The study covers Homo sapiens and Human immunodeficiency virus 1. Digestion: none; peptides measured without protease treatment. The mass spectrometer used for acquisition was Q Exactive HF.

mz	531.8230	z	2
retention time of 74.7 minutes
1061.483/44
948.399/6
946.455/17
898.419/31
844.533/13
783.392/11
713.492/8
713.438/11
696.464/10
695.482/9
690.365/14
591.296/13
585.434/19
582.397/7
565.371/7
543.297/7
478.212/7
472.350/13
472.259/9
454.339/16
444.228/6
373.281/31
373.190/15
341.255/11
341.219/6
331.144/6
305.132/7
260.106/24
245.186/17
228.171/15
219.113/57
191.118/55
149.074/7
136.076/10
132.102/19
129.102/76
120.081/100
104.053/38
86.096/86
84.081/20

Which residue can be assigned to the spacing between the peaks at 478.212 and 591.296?
A gap of 113.084 fits leucine or isoleucine (L/I), residue mass 113.084.

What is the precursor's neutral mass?
The value is 1061.631 Da, the product of (m/z − 1.00728) and 2.

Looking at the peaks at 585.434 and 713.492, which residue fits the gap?
The residue matching the gap of 128.058 is glutamine (Q), residue mass 128.059.

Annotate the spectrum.
84.081	Imm-K-17
86.096	Imm-L/I
104.053	Imm-M
120.081	Imm-F
132.102	y1
191.118	a2
219.113	b2
228.171	internal-VK
245.186	y2
260.106	internal-MQ
331.144	internal-AMQ
341.219	internal-QLV
341.255	internal-LVK
373.190	internal-MQL
373.281	y3
444.228	internal-AMQL
454.339	y4-18
472.259	internal-MQLV
472.350	y4
478.212	b4
585.434	y5
591.296	b5
690.365	b6
696.464	y6-17
713.492	y6
844.533	y7

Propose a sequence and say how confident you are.
FAMQLVKIL
Probability: 99%
Next best: none

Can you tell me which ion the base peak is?
m/z: 120.081 | Ion: Imm-F | Description: the immonium ion of phenylalanine

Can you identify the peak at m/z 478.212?
The peak at m/z 478.212 is assigned to b4, which represents the first 4 residues (FAMQ), charge 1+.